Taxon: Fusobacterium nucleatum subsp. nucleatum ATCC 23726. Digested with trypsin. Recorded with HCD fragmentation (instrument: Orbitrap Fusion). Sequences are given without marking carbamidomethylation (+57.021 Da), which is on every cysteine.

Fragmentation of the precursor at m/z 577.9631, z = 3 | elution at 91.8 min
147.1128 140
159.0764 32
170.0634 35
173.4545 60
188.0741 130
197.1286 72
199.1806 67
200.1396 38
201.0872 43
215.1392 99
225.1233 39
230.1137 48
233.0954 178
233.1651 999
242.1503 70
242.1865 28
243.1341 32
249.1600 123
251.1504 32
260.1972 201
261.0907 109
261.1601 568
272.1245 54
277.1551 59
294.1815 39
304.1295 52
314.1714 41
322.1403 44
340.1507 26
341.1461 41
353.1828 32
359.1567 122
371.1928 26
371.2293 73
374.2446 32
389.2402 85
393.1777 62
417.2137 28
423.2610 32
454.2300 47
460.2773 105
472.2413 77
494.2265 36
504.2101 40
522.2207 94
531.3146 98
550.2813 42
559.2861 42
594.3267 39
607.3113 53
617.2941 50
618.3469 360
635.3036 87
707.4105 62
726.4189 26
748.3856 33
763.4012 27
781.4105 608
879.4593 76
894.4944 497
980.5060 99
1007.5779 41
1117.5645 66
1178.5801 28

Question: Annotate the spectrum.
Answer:
- 147.1128: y1+
- 260.1972: y2+
- 423.2610: y3+
- 594.3267: y5+
- 707.4105: y6+
- 879.4593: y8+
- 980.5060: y9+
- 1117.5645: y10+
- 559.2861: y10++
- 261.0907: b2+
- 242.1865: y2-H2O+
- 550.2813: y10-H2O++
- 607.3113: y11-NH3++
- 233.0954: a2+

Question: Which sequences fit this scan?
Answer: MELQLHTGDIGNYLK
Confidence in the match: 99%
Further peaks fit a co-eluting peptide: FLIYSAAELK/2 at m/z 577.83, with b2+ 261.1601, b3+ 374.2446, y3+ 389.2402, y4+ 460.2773, y5+ 531.3146, y6+ 618.3469, y7+ 781.4105, y8+ 894.4944, y9+ 1007.5779